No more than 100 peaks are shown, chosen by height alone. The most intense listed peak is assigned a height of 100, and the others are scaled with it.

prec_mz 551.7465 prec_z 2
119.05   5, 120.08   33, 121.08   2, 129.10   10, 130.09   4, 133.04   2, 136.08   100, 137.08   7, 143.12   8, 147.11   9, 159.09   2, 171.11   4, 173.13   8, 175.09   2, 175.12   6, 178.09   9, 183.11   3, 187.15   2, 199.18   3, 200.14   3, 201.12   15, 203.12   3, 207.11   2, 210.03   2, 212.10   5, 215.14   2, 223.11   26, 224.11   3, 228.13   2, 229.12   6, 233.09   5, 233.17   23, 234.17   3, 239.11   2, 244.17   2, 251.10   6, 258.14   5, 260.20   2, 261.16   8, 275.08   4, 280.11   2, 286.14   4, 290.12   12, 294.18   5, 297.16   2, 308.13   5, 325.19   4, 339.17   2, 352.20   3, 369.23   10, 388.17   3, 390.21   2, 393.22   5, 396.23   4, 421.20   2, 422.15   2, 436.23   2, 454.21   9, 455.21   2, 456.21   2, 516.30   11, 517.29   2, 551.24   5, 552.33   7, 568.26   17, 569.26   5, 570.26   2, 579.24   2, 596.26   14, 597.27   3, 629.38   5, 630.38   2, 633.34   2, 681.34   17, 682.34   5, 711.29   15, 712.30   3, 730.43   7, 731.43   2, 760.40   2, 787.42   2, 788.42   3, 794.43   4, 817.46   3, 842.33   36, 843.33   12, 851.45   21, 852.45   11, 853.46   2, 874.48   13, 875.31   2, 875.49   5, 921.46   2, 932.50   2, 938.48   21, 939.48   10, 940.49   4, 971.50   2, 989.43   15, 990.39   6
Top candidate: IFMDC(cam)FNR [99%]
PTMs: carbamidomethylation on C5 | Precursor mass error: +4.4 ppm | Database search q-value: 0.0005 | Neutral mass: 1101.478 Da | Order taken from the database: I1-F2, F6-N7
Peak labels: 842.33 y6, 120.08 immonium F, 233.17 a2, 711.29 y5, 596.26 y4, 843.33 y6 isotope, 261.16 b2, 175.12 y1, 712.30 y5 isotope, 597.27 y4 isotope, 234.17 a2 isotope, 121.08 immonium F isotope, 133.04 immonium C(cam), 436.23 y3, 422.15 internal C(cam)FN, 579.24 y4-NH3
Probable co-eluting peptide: YSGLINC(cam)FK (2+), giving 147.11 y1, 251.10 b2, 294.18 y2, 308.13 b3, 454.21 y3, 568.26 y4, 681.34 y5, 794.43 y6, 851.45 y7, 938.48 y8

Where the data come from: Digested with trypsin. Fragmentation: HCD.